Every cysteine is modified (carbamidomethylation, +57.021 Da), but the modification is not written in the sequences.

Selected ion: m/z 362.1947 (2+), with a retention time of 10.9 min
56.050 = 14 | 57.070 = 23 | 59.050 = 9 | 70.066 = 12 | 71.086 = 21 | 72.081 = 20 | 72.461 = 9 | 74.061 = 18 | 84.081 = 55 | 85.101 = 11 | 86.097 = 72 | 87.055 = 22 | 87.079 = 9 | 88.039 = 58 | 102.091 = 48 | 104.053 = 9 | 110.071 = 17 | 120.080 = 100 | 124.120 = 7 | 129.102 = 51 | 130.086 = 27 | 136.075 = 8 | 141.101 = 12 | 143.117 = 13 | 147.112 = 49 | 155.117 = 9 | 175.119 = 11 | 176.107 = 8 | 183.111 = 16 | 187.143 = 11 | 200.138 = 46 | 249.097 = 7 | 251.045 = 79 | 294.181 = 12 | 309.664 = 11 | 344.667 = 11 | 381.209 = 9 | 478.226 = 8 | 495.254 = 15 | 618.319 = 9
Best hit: AGMVAFK (confidence 85%); alternatively anything else (confidence 15%)
Modifications: none
Chemical formula: C33H54N8O8S
Backbone bonds with an ion: 2 of 6
Taxon: Nitrospira moscoviensis
Residues the ladder does not order: A1-A5
Peak assignments: imm. V (72.081); imm. K-NH3 (84.081); imm. M (104.053); imm. F (120.080); y1-H2O (129.102); y1-NH3 (130.086); y1 (147.112); y2 (294.181)

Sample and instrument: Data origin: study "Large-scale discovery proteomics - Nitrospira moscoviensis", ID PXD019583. organism=Nitrospira moscoviensis. Recorded for this sample: run type: fraction series; strain: M-1; genome: NZ_CP011801.1; material: cells; medium: NOB mineral salts medium with nitrite; setting: membrane bioreactor, steady state; extract: soluble protein fraction, high pH reversed-phase fractionated; fraction: high pH fraction 8. Proteolysis: trypsin. These spectra were measured on Q Exactive.